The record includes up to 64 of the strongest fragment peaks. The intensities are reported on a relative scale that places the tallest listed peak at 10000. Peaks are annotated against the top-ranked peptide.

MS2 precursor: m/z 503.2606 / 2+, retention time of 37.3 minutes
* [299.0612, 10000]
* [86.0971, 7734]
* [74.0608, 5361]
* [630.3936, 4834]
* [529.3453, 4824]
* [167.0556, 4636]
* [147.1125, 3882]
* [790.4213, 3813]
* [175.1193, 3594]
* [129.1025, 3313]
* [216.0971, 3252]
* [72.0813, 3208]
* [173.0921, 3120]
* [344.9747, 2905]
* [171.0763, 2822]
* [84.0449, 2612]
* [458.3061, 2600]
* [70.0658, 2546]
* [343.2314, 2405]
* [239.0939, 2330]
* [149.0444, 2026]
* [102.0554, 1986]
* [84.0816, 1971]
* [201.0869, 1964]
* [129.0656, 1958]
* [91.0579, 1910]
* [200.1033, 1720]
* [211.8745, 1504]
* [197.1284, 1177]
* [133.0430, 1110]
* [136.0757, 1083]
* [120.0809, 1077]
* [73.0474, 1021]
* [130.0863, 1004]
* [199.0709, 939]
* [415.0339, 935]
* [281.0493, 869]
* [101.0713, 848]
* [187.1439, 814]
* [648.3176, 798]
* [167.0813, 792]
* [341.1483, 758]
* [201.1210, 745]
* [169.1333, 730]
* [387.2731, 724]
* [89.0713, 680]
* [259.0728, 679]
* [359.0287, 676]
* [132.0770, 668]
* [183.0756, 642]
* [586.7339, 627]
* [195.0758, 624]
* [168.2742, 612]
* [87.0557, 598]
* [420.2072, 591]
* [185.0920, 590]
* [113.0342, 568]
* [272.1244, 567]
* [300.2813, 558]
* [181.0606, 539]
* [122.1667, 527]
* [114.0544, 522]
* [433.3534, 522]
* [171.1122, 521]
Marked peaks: [(175.12, "y(1)+"), (387.27, "y(3)+"), (458.31, "y(4)+"), (529.35, "y(5)+"), (630.39, "y(6)+"), (790.42, "y(7)+"), (216.10, "b(2)+"), (199.07, "b(2)-NH3+"), (74.06, "a(1)+"), (72.08, "immonium V"), (86.10, "immonium L/I"), (87.06, "immonium N"), (133.04, "immonium C(cam)")]
Peptide: TNC[+57.0215]TAAVLR [0.99]
Calculated mass: 1004.5073 Da
Cleavages seen: 6 of 8
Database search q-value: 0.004

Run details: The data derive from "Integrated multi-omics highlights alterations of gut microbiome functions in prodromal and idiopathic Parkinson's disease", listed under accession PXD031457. Sample details: organism: human gut metagenome; material: feces. Protease used: trypsin. The spectra were recorded on Q Exactive HF.